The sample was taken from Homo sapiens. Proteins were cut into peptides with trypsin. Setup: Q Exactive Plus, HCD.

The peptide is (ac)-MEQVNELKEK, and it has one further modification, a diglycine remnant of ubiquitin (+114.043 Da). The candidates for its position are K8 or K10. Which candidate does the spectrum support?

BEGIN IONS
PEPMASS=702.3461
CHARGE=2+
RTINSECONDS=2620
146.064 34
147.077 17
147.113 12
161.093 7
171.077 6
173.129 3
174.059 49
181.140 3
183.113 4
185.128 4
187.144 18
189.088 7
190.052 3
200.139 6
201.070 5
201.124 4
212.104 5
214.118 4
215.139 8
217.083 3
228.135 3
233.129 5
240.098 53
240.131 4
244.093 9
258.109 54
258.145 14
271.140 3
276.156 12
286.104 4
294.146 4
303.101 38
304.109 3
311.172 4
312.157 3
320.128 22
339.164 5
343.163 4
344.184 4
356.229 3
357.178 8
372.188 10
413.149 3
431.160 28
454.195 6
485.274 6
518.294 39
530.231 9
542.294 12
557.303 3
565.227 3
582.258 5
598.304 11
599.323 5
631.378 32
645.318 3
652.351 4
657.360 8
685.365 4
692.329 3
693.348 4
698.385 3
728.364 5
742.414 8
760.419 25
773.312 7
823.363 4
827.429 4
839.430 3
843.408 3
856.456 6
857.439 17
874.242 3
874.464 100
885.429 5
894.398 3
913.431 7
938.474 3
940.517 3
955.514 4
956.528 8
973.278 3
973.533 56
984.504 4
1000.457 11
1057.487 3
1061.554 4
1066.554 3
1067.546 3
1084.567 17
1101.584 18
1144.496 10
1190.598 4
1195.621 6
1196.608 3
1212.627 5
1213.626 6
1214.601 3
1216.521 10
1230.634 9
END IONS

K8 bears the modification, and the peptide is (ac)-MEQVNELK(gg)EK. The fragment evidence, y1+ at 147.113 and y2+ at 276.156, agrees with K8 but not with K10.

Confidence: 0.99
What each peak is:
* 874.464 = y6+
* 973.533 = y7+
* 258.109 = int. EQ
* 240.098 = int. EQ-H2O
* 174.059 = b1+
* 518.294 = y3+
* 303.101 = b2+
* 146.064 = a1+
* 631.378 = y4+
* 431.160 = b3+
* 760.419 = y5+
* 1101.584 = y8+
* 1084.567 = y8-NH3+
* 857.439 = y6-NH3+
* 258.145 = y2-H2O+
* 276.156 = y2+
* 147.113 = y1+
* 542.294 = y8-H2O++
* 372.188 = int. K(gg)E
* 1230.634 = y9+
* 244.093 = int. NE
* 530.231 = b4+
* 357.178 = int. EQV
* 742.414 = y5-H2O+
* 773.312 = b6+
* 200.139 = int. QV-CO
* 485.274 = int. ELK(gg)
* 856.456 = y6-H2O+
* 1213.626 = y9-H2O+ isotope
* 339.164 = int. EQV-H2O
* 1212.627 = y9-H2O+
* 955.514 = y7-H2O+
* 214.118 = int. VN
* 343.163 = int. VNE
* 228.135 = int. QV
* 356.229 = int. LK(gg)
* 413.149 = b3-H2O+